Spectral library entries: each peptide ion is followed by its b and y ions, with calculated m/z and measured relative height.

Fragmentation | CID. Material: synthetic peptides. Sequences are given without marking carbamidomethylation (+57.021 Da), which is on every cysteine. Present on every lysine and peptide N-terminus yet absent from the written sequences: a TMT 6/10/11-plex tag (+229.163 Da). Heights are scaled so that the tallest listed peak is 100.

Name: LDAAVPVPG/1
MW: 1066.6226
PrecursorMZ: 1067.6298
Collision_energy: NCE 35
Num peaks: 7
343.2543 2 b1
458.2812 17 b2
529.3184 15 b3
600.3555 54 b4
699.4238 100 b5
796.4766 8 b6
895.5450 59 b7

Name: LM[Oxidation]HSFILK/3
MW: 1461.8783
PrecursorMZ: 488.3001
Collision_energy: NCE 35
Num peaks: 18
301.7256 4 y3²⁺
314.1779 20 b3²⁺
343.2543 5 b1
357.6939 75 b4²⁺
375.2598 5 y4²⁺
376.2757 67 y1
418.7758 2 y5²⁺
431.2281 100 b5²⁺
489.3598 4 y2
490.2897 2 b2
544.3122 31 b7²⁺
560.8229 1 y7²⁺
602.4438 61 y3
627.3486 20 b3
714.3806 6 b4
749.5123 29 y4
836.5443 5 y5
861.4490 2 b5

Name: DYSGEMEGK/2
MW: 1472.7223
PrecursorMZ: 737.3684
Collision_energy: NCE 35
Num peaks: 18
345.1971 65 b1
376.2757 17 y1
433.2972 100 y2
440.2258 2 y6²⁺
508.2605 35 b2
562.3398 33 y3
565.2735 3 y8²⁺
595.2925 27 b3
652.3140 20 b4
693.3802 86 y4
781.3566 74 b5
822.4229 8 y5
879.4443 42 y6
912.3970 36 b6
966.4764 60 y7
1041.4397 87 b7
1098.4611 14 b8
1129.5397 80 y8

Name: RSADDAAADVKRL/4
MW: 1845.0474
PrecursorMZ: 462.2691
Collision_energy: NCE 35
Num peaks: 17
193.6393 1 b1²⁺
237.1553 1 b2²⁺
272.6739 1 b3²⁺
330.1873 36 b4²⁺
372.7683 100 y4²⁺
386.2713 2 b1
387.7008 42 b5²⁺
423.2194 3 b6²⁺
430.2818 3 y5²⁺
494.2565 4 b8²⁺
501.3189 9 y7²⁺
520.2911 9 b11³⁺
536.8375 31 y8²⁺
551.7700 98 b9²⁺
594.3509 34 y9²⁺
651.8644 1 y10²⁺
687.3829 2 y11²⁺